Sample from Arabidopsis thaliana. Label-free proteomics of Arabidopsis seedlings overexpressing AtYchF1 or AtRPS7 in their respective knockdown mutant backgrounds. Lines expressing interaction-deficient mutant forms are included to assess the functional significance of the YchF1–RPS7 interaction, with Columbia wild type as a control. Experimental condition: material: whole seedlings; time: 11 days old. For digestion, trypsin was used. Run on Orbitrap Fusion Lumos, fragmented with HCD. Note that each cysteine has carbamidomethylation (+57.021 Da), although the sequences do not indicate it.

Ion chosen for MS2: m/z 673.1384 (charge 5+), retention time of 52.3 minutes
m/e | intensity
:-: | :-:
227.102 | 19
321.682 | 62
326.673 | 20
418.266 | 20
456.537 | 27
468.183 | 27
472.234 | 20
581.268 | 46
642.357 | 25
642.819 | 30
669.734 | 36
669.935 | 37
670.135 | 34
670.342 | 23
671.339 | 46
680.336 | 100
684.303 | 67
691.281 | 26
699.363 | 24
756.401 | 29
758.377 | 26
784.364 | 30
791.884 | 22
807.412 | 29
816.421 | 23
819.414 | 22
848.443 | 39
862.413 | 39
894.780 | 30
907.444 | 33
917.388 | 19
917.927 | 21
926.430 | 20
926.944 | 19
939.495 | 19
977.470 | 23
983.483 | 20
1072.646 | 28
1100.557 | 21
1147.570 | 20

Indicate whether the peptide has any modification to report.
No, nothing to report.

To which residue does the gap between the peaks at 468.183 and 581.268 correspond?
The distance between the peaks is 113.085, which fits the residue mass of leucine or isoleucine (L/I), 113.084.

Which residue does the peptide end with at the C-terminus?
K (lysine).

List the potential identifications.
SENHLVPEAIGHLIQGVTVHDGDWDSHGTIK
How sure: almost certain, 99%

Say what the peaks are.
680.336 -> b6, 684.303 -> y12^2, 321.682 -> y6^2, 581.268 -> b5, 848.443 -> b16^2, 862.413 -> y16^2, 669.935 -> precursor-NH3^5 13C, 669.734 -> precursor-NH3^5, 670.135 -> precursor-NH3^5 13C2, 907.444 -> b25^3, 784.364 -> y14^2, 642.819 -> b12^2, 894.780 -> y25^3, 468.183 -> b4, 456.537 -> y12^3, 642.357 -> y6, 699.363 -> b13^2, 977.470 -> b9, 819.414 -> y23^3, 917.927 -> y17-NH3^2, 472.234 -> y8^2, 926.430 -> y17^2, 1147.570 -> b11, 418.266 -> y4, 939.495 -> b18-H2O^2, 227.102 -> int(PE)

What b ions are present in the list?
b4, b5, b6, b9, b11, b12, b13, b16 and b25.

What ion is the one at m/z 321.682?
m/z 321.682 is assigned as y6^2, that is, the last 6 residues (SHGTIK), charge 2+.

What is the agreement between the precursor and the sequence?
The m/z calculates to 673.1370, so the error is +2.1 ppm.

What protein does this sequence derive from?
F10B6.35 (Q9LQT7), residues 24 to 54; the same sequence is also encoded elsewhere (other genes: 1).